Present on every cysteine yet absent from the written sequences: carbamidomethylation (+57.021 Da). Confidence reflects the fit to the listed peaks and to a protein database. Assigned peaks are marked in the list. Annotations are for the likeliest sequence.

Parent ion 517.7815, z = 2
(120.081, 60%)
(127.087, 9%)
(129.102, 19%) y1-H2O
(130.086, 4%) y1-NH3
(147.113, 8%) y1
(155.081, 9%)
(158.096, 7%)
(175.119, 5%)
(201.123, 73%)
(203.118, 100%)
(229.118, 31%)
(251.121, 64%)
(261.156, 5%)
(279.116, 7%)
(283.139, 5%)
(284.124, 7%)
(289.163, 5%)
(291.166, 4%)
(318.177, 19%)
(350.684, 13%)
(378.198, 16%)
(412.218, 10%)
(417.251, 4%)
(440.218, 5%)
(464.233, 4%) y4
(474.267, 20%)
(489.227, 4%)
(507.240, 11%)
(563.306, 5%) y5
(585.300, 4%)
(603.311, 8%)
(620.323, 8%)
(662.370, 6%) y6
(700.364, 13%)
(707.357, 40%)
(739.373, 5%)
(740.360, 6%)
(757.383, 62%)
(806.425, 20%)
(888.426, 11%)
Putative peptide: AGMIVVTTDK [90%]
PTMs: none
Formula: C44H79N11O15S
Calculated mass: 1033.5478 Da
Error: +0.6 ppm
Backbone bonds with an ion: 4 of 9
Organism: Cupriavidus metallidurans
Probable co-eluting peptide: DLVSIESGSK, charge 2, m/z 517.77; its peaks: b2 229.118, y3 291.166, y4 378.198, y5 507.240, y6 620.323, y7 707.357, y8 806.425, b9 888.426

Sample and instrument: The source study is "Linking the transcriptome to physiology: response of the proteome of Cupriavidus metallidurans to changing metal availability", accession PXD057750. Organism(s): Cupriavidus metallidurans CH34. The proteins had been digested by trypsin. Instrument used: Orbitrap Exploris 480. Fragmentation used: HCD.